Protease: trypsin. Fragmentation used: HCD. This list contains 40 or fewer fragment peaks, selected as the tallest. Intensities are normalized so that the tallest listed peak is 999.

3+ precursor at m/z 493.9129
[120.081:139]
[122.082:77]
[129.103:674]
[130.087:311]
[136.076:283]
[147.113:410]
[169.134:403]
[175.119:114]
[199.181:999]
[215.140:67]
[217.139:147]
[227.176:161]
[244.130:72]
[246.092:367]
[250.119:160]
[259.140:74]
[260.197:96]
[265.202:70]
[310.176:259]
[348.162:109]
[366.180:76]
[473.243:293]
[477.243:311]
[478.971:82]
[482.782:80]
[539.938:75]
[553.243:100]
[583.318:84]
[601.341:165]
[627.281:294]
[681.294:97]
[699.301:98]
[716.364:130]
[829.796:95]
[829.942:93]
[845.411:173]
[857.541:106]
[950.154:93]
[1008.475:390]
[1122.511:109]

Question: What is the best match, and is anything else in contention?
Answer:
1) LLMNYEDKYYK (0.99)

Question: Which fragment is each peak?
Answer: 129.103 (y1-H2O), 130.087 (y1-NH3), 136.076 (immonium Y), 147.113 (y1), 199.181 (a2), 227.176 (b2), 244.130 (internal DK), 246.092 (internal MN), 310.176 (y2), 473.243 (y3), 553.243 (y8-NH3++), 601.341 (y4), 627.281 (y9++), 716.364 (y5), 845.411 (y6), 1008.475 (y7), 1122.511 (y8)

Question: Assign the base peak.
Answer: Identity of m/z 199.181: a2 - the first 2 residues (LL), charge 1+, minus CO.

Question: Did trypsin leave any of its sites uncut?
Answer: Missed after K8; count 1.

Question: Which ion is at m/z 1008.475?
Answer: Peak at m/z 1008.475, assigned y7: the last 7 residues (YEDKYYK), charge 1+.

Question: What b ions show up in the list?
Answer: b2.